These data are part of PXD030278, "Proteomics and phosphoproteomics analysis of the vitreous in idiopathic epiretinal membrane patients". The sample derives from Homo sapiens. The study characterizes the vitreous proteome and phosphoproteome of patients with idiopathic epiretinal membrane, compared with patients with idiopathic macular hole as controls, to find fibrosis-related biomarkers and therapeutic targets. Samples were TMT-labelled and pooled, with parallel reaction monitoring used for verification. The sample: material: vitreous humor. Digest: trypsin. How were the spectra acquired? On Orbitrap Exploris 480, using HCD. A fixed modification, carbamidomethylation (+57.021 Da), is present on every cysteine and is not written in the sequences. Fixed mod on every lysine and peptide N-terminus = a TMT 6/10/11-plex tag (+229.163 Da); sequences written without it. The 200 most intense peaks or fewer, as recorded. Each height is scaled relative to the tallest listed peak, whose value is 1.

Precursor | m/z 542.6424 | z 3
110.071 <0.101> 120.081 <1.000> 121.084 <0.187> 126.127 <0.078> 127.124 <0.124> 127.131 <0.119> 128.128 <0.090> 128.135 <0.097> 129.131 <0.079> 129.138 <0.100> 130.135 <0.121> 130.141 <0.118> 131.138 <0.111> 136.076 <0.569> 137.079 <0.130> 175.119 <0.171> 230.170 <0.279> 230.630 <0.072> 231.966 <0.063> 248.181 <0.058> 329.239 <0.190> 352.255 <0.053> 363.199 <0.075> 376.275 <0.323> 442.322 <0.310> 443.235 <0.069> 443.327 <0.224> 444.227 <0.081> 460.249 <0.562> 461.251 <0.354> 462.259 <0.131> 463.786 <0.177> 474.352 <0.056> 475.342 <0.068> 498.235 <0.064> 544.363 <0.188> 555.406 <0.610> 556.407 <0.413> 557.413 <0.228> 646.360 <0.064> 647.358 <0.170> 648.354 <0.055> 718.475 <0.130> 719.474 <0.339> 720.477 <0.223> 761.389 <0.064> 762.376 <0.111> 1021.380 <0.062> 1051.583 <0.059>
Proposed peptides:
* VLLYFDSVPTSR 99%
Mods: only the fixed ones | Chemical formula: C73[13C]4H121N16[15N]O21 | Theoretical neutral mass: 1624.9027 Da | Matched intensity: 71% | Observed mass: 1624.905 Da | Peptide ends: one end was not made by the enzyme | Residues the ladder does not order: S7-V8, T10-S11
Peak labels:
mz,ion
120.081,Imm-F
121.084,Imm-F+i
126.127,tag reporter
127.124,tag reporter
127.131,tag reporter
128.128,tag reporter
128.135,tag reporter
129.131,tag reporter
129.138,tag reporter
130.135,tag reporter
130.141,tag reporter
131.138,tag reporter
136.076,Imm-Y
137.079,Imm-Y+i
175.119,y_1
230.170,intact tag
230.630,y_4^2
329.239,b_1
363.199,y_3
442.322,b_2
460.249,y_4
461.251,y_4+i
555.406,b_3
556.407,b_3+i
557.413,b_3+2i
646.360,y_6
718.475,b_4
761.389,y_7